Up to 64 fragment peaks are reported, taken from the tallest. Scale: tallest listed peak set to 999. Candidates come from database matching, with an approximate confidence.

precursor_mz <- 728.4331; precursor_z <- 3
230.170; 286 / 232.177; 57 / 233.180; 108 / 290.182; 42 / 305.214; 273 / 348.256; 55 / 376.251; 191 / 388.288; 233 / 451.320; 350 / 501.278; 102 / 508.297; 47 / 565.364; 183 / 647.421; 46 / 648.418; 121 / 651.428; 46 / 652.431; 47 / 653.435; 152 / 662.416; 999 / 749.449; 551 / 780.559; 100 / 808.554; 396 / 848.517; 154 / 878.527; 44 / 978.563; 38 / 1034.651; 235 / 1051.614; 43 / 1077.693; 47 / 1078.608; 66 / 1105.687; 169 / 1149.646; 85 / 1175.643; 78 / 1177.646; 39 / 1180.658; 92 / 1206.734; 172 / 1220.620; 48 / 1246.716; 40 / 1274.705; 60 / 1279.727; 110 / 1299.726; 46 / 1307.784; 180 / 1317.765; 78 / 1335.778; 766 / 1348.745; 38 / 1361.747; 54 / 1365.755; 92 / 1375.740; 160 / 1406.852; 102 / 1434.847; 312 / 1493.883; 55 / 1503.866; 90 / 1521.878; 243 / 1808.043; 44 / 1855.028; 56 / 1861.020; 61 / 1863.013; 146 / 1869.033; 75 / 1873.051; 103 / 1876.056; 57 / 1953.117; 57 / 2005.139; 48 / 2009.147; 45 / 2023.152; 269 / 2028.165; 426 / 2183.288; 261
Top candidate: (tmtpro)-AK(tmtpro)PEATEVSPNK(tmtpro) 0.99
Modifications: a TMTpro tag on the N-terminus, a TMTpro tag on K2 and a TMTpro tag on K12 | Precursor error: -0.2 ppm | Share of listed intensity explained: 65% | Backbone bonds with an ion: 10 of 11 | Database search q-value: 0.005 | Protein's organism: Homo sapiens | Precursor neutral mass: 2182.277 Da | Order not fixed by the main ion series: P3-E4
Explained peaks:
ion	m/z
y3	662.416
b7	1335.778
y4	749.449
b2	808.554
y1	451.320
b8	1434.847
tag ion	305.214
p	2183.288
b9	1521.878
b4	1034.651
b1	376.251
y2	565.364
a7	1307.784
b6	1206.734
b5	1105.687
y10	1375.740
y5	848.517
a8	1406.852
a2	780.559
b9-H2O	1503.866
y8	1149.646
b7-H2O	1317.765
y7	1078.608
a9	1493.883
a1	348.256
a5	1077.693
y11	1808.043

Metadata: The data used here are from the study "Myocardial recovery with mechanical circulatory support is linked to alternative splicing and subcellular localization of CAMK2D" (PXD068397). Sampled organism(s): Homo sapiens. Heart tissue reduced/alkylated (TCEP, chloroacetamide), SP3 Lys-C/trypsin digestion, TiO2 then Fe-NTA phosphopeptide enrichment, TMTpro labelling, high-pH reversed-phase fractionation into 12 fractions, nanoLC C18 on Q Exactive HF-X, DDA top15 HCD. The proteins were cleaved with trypsin. Instrument | Q Exactive HF-X. Where isotope peaks gave a fragment's charge, it was converted to its singly charged m/z.